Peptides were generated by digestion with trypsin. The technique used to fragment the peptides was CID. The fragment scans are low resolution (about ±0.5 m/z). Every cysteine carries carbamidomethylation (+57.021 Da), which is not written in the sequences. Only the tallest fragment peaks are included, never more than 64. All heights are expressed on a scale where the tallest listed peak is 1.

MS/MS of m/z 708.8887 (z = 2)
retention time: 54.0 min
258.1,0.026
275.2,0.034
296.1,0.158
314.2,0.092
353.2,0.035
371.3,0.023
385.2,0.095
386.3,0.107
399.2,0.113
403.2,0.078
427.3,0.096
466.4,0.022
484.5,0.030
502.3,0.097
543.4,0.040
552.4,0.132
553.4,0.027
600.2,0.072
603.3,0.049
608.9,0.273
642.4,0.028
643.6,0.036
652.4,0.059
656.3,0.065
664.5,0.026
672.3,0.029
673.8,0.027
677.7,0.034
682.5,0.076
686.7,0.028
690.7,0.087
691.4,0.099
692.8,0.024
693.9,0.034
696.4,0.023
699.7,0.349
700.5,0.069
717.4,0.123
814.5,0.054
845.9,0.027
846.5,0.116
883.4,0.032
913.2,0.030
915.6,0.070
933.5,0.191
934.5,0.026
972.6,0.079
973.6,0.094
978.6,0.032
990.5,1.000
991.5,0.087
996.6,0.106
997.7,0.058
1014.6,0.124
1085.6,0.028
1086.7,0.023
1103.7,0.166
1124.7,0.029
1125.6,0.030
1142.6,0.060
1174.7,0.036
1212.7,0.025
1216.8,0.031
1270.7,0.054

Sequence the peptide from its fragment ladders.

With m/z 708.8887 and charge 2+, the precursor has a neutral mass of 1415.763 Da.

The y ions, taken from the C-terminus, build up from water plus a proton (19.018):
y2 275.2: +256.2 = possibly K/Q + K/Q
y3 403.2: +128.0 = K/Q
y4 502.3: +99.1 = V
y5 603.3: +101.0 = T
y6 717.4: +114.1 = N
y7 846.5: +129.1 = E
y8 933.5: +87.0 = S
y9 990.5: +57.0 = G
y10 1103.7: +113.2 = L/I
y11 1216.8: +113.1 = L/I
From the last y ion up to MH+: 200.0 = a gap that fits A + E, or L/I + S, or T + V (order open)

b ladder as read from the N-terminus, with a proton (1.007) as the base:
b? 314.2: +313.2 = a gap of unknown composition
b? 427.3: +113.1 = L/I
b? 484.5: +57.2 = G
b? 814.5: +330.0 = a gap of unknown composition
b? 915.6: +101.1 = T
b? 1014.6: +99.0 = V
b? 1142.6: +128.0 = K/Q
b? 1270.7: +128.1 = K/Q
From: last b ion; to: whole peptide (MH+ - H2O); difference: 128.1 = K/Q

These singly charged ions give only part of the sequence: (200.0 Da)LLGSENTV(K/Q)(K/Q)(K/Q). L is written for L/I.

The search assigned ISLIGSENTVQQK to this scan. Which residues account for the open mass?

IS weighs 200.116, for the gap of 200.0.
Its calculated mass is 1415.762 Da, and the precursor gives 1415.763.

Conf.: 99%
Peaks accounted for: 275.2 = y2, 403.2 = y3, 502.3 = y4, 603.3 = y5, 717.4 = y6, 846.5 = y7, 933.5 = y8, 990.5 = y9, 1103.7 = y10, 552.4 = y10 2+, 1216.8 = y11, 608.9 = y11 2+, 652.4 = y12 2+, 314.2 = b3, 427.3 = b4, 484.5 = b5, 814.5 = b8, 915.6 = b9, 1014.6 = b10, 1142.6 = b11, 1270.7 = b12, 258.1 = y2-NH3, 385.2 = y3-H2O, 386.3 = y3-NH3, 972.6 = y9-H2O, 1085.6 = y10-H2O, 296.1 = b3-H2O, 466.4 = b5-H2O, 682.5 = b7-H2O, 996.6 = b10-H2O, 1124.7 = b11-H2O, 1125.6 = b11-NH3, 699.7 = p-H2O 2+, 934.5 = y8 M+1, 991.5 = y9 M+1, 997.7 = b10-H2O M+1, 1086.7 = y10-H2O M+1